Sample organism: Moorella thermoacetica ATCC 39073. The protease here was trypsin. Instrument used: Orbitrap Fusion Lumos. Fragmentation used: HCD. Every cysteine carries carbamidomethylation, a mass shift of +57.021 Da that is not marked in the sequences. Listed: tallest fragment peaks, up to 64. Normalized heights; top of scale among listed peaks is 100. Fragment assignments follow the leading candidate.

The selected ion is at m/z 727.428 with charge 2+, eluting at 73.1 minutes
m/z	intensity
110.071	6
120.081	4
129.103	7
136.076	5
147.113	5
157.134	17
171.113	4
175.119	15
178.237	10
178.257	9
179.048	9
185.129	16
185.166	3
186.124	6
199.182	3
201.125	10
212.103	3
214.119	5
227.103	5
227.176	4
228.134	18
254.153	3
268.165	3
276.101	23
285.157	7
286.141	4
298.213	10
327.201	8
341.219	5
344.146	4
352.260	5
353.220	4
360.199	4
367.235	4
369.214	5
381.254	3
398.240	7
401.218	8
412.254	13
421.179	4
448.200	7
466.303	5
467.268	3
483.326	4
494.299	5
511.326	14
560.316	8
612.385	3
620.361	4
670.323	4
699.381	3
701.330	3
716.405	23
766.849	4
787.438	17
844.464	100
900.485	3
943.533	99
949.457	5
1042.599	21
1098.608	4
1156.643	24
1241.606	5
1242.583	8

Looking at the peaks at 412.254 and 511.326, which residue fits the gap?
Gap 99.072: valine (V), residue mass 99.068.

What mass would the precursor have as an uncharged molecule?
First m/z − 1.00728, then × 2: 1452.841 Da.

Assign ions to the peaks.
157.134: a2; 175.119: y1; 185.129: b2; 186.124: int(NV-CO); 199.182: int(LL-CO); 201.125: int(VT); 214.119: int(NV); 227.176: int(LL); 228.134: int(LN); 285.157: int(VGAG); 298.213: b3; 327.201: int(LNV); 341.219: int(LLN); 360.199: y4; 412.254: b4; 483.326: a5; 494.299: b5-NH3; 511.326: b5; 560.316: y6; 699.381: y8-NH3; 716.405: y8; 787.438: y9; 844.464: y10; 943.533: y11; 1042.599: y12; 1156.643: y13

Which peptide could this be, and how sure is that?
ALLNVVGAGVTVGGAR 99%

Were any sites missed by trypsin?
None.

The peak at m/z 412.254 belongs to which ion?
mz=412.254; ion=b4; description=the first 4 residues (ALLN), charge 1+

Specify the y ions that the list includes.
y1, y4, y6, y8, y9, y10, y11, y12 and y13.